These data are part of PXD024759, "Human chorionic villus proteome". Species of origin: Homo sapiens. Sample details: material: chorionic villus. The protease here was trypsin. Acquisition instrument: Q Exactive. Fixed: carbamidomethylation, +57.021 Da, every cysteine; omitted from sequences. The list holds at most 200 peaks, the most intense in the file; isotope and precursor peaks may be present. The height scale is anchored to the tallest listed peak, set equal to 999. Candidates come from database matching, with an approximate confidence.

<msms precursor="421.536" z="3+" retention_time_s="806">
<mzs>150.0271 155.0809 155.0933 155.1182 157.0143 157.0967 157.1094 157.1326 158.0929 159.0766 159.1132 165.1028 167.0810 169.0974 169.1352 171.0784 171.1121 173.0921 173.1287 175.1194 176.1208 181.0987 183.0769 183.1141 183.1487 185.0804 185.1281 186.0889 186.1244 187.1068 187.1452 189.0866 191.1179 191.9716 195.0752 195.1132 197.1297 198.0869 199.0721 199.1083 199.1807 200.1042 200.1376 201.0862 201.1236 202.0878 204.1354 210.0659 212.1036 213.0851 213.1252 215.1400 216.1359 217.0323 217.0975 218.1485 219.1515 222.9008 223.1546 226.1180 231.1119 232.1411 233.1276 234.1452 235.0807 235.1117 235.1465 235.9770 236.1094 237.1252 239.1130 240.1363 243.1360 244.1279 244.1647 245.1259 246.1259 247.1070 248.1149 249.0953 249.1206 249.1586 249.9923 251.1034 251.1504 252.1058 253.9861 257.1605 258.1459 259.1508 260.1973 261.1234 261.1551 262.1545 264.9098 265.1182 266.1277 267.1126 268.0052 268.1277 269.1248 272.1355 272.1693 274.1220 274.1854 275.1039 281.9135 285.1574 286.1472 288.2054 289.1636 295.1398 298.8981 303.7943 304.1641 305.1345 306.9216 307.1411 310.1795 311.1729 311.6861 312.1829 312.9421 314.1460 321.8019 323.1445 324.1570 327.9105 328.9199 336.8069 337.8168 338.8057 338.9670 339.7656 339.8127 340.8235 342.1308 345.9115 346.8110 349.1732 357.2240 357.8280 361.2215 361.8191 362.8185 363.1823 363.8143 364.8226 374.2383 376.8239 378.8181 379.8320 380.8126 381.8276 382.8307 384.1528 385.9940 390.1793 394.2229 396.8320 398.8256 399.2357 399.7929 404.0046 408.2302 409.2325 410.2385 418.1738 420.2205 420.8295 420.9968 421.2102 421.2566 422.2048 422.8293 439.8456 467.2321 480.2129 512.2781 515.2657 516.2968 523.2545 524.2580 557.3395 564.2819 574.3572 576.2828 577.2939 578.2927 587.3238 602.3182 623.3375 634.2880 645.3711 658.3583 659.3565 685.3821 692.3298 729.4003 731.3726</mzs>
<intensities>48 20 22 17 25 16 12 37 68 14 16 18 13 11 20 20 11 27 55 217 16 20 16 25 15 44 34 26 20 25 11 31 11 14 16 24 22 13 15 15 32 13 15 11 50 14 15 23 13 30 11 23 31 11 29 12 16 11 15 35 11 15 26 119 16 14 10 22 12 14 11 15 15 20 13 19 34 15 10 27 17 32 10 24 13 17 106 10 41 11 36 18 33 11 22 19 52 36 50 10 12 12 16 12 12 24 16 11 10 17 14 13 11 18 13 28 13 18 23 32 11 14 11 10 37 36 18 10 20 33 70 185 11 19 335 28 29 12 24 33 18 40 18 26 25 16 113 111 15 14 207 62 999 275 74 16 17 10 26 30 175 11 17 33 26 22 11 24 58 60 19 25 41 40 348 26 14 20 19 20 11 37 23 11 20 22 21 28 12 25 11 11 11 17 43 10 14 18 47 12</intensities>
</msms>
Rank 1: [Gln->pyro-Glu]-QSANWNKFER, 90%
PTMs: cyclisation to pyroglutamate on the N-terminus | Formula: C56H79N17O17 | Monoisotopic mass: 1261.5840 Da | Intensity explained: 6% | Cleavages seen: 6 of 9 | From protein: Lipoxygenase homology domain-containing protein 1 (LOXHD1, Q8IVV2) | Residues: 1717-1726 | Precursor neutral mass: 1261.586 Da | Order not shown by the fragments: A3-N4, W5-K7
Labelled peaks:
mz,ion
157.1094,y1-H2O
158.0929,y1-NH3
171.0784,a2
175.1194,y1
176.1208,y1+i
199.0721,b2
226.1180,y3²⁺
286.1472,y2-H2O
304.1641,y2
384.1528,b4
480.2129,b8²⁺
576.2828,y9²⁺